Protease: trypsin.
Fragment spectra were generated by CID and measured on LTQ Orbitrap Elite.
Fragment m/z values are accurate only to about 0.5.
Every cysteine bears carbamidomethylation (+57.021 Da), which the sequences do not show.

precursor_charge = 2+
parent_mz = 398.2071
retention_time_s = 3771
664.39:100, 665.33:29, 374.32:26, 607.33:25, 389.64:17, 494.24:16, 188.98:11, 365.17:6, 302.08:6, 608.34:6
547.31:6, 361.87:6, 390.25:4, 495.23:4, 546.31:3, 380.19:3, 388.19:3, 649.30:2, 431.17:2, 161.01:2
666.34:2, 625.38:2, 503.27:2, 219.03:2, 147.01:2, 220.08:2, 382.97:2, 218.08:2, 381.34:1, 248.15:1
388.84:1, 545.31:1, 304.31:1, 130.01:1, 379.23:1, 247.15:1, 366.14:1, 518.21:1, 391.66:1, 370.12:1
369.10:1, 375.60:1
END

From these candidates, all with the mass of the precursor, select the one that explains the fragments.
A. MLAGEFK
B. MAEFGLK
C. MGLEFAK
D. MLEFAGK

C: MGLEFAK. Totals of matched b and y ions: 3 for A, 3 for B, 12 for C and 4 for D.

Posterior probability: 99%
Identified fragments:
* 365.17 = y3
* 494.24 = y4
* 607.33 = y5
* 664.39 = y6
* 188.98 = b2
* 302.08 = b3
* 431.17 = b4
* 649.30 = b6
* 161.01 = a2
* 366.14 = y3 isotope
* 495.23 = y4 isotope
* 608.34 = y5 isotope
* 665.33 = y6 isotope